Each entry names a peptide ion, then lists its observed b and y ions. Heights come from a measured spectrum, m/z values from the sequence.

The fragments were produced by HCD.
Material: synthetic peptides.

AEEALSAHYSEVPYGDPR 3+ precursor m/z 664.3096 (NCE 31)
175.119 <4> = y1; 201.087 <20> = b2; 272.172 <100> = y2; 330.130 <6> = b3; 352.672 <5> = y6++; 401.167 <4> = b4
444.220 <2> = y4; 514.251 <1> = b5; 530.241 <1> = b10++; 607.283 <4> = y5; 660.304 <2> = y11++; 704.336 <31> = y6
739.339 <2> = y13++; 774.354 <3> = b14++; 795.881 <3> = y14++; 803.405 <2> = y7; 809.379 <3> = b8; 831.400 <2> = y15++
895.921 <5> = y16++; 932.447 <1> = y8; 972.442 <3> = b9; 1019.479 <3> = y9; 1059.474 <2> = b10; 1182.543 <2> = y10
1188.517 <11> = b11; 1287.585 <6> = b12; 1319.601 <1> = y11; 1390.639 <1> = y12

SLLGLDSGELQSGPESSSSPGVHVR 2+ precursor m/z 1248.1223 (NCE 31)
175.119 <31> = y1; 201.123 <25> = b2; 274.187 <23> = y2; 314.207 <13> = b3; 371.229 <29> = b4; 411.246 <57> = y3
484.313 <10> = b5; 510.315 <6> = y4; 567.336 <8> = y5; 599.340 <14> = b6; 664.389 <100> = y6; 686.372 <6> = b7
691.837 <2> = y14++; 743.393 <5> = b8; 751.421 <26> = y7; 755.866 <3> = y15++; 812.408 <4> = y16++; 838.453 <22> = y8
872.436 <26> = b9; 905.440 <4> = y18++; 925.485 <23> = y9; 948.956 <24> = y19++; 985.520 <14> = b10; 1006.469 <8> = y20++
1012.517 <33> = y10; 1063.011 <4> = y21++; 1091.522 <17> = y22++; 1113.579 <9> = b11; 1141.560 <4> = y11; 1148.064 <12> = y23++
1200.611 <7> = b12; 1204.606 <2> = y24++; 1238.612 <43> = y12; 1257.632 <3> = b13; 1295.634 <71> = y13; 1382.666 <82> = y14
1510.724 <36> = y15; 1623.808 <26> = y16; 1809.873 <8> = y18; 1896.905 <6> = y19

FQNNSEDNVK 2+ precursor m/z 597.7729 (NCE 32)
147.113 <12> = y1; 246.181 <6> = y2; 276.134 <47> = b2; 360.224 <13> = y3; 390.177 <5> = b3; 403.188 <1> = y7++
460.209 <1> = y8++; 475.251 <14> = y4; 504.220 <1> = b4; 524.239 <4> = y9++; 591.252 <1> = b5; 604.294 <11> = y5
691.326 <22> = y6; 805.369 <21> = y7; 835.322 <1> = b7; 919.412 <100> = y8; 949.365 <1> = b8; 1047.470 <3> = y9
1048.433 <2> = b9

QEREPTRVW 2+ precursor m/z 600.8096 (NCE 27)
205.097 <30> = y1; 258.108 <7> = b2; 304.166 <19> = y2; 414.210 <17> = b3; 449.230 <100> = b7++; 472.259 <84> = y7++
498.765 <76> = b8++; 536.780 <8> = y8++; 543.252 <37> = b4; 561.314 <6> = y4; 658.367 <92> = y5; 741.353 <8> = b6
787.410 <31> = y6

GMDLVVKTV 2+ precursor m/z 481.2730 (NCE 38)
118.086 <19> = y1; 189.069 <66> = b2; 219.134 <27> = y2; 304.096 <100> = b3; 347.229 <61> = y3; 417.180 <8> = b4
446.297 <26> = y4; 516.249 <5> = b5; 545.366 <11> = y5; 773.477 <6> = y7